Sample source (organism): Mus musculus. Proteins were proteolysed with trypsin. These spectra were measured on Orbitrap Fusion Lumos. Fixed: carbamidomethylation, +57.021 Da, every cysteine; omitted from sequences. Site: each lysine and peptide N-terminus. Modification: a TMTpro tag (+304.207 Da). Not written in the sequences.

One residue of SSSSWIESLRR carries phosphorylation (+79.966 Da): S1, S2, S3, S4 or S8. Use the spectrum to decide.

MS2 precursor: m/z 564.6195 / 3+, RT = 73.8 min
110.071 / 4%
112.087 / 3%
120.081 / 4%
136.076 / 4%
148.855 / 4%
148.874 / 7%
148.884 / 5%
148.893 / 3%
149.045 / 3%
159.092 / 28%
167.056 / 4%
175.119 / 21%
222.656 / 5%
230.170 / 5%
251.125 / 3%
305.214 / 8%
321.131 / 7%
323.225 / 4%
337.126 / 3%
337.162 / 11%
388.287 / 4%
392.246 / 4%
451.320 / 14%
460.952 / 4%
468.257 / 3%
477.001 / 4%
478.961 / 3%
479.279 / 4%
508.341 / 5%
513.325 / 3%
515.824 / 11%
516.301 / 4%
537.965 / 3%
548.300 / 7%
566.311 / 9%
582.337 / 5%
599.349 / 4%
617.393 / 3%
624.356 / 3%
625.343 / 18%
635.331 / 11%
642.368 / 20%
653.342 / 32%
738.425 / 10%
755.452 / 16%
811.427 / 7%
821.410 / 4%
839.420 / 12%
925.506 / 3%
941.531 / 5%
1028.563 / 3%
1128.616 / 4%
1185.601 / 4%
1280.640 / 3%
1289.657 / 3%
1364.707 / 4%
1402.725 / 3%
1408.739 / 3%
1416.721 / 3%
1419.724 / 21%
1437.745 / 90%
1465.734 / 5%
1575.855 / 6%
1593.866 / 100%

Checked against b4 at 653.342 and b5 at 839.420: S8 fits, no fit for S4. The ions b3 at 566.311, b4 at 653.342 and b5 at 839.420 fit S8 and not S3. S8 accounts for b3 at 566.311, b4 at 653.342 and b5 at 839.420, which S2 cannot do. Localized to S8: SSSSWIES(ph)LRR.

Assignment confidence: almost certain
Peak labels:
175.119	y1
222.656	y3++
392.246	b1
479.279	b2
566.311	b3
653.342	b4
839.420	b5
513.325	y4-H3PO4
642.368	y5-H3PO4
755.452	y6-H3PO4
941.531	y7-H3PO4
1028.563	y8-H3PO4
548.300	b3-H2O
635.331	b4-H2O
821.410	b5-H2O
625.343	a4
811.427	a5
112.087	imm R-NH3
159.092	imm W
305.214	tag ion